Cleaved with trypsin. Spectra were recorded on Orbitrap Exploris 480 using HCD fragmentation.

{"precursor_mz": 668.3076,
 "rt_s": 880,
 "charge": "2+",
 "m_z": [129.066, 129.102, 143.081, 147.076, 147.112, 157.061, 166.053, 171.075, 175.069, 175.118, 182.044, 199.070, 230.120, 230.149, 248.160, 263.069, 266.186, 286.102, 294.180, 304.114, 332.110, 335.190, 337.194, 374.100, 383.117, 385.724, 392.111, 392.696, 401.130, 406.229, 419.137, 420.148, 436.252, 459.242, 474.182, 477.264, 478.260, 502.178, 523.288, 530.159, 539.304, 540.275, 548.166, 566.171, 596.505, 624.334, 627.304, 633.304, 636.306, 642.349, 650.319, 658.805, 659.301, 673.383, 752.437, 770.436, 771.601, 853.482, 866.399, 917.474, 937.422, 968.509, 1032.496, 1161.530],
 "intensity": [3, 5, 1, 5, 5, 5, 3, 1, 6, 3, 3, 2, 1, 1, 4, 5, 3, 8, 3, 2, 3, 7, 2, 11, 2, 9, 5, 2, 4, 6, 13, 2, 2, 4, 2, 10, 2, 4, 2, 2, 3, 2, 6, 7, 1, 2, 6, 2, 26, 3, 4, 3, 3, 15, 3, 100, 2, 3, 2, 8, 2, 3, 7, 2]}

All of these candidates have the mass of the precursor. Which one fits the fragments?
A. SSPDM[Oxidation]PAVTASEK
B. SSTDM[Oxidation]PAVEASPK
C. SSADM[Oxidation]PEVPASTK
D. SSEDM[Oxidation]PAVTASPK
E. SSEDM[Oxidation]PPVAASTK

(E)
For the b and y ions, the match counts are 3 for A, 3 for B, 6 for C, 13 for D and 17 for E.

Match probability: 0.99
Annotation:
mz,ion
129.102,y1-H2O
143.081,internal AA
147.076,a2
147.112,y1
157.061,b2-H2O
175.069,b2
230.149,y2-H2O
248.160,y2
263.069,internal DM[Oxidation]
286.102,b3-H2O
294.180,internal PPV
304.114,b3
335.190,y3
337.194,y7^2+
374.100,internal EDM[Oxidation]-H2O
385.724,y8^2+
392.111,internal EDM[Oxidation]
401.130,b4-H2O
406.229,y4
419.137,b4
436.252,internal PPVAA
459.242,y9^2+
477.264,y5
502.178,b5-CH4SO
548.166,b5-H2O
566.171,b5
636.306,p-CH4SO^2+
659.301,p-H2O^2+
673.383,y7
752.437,y8-H2O
770.436,y8
917.474,y9
937.422,b10-CH4SO
1032.496,y10
1161.530,y11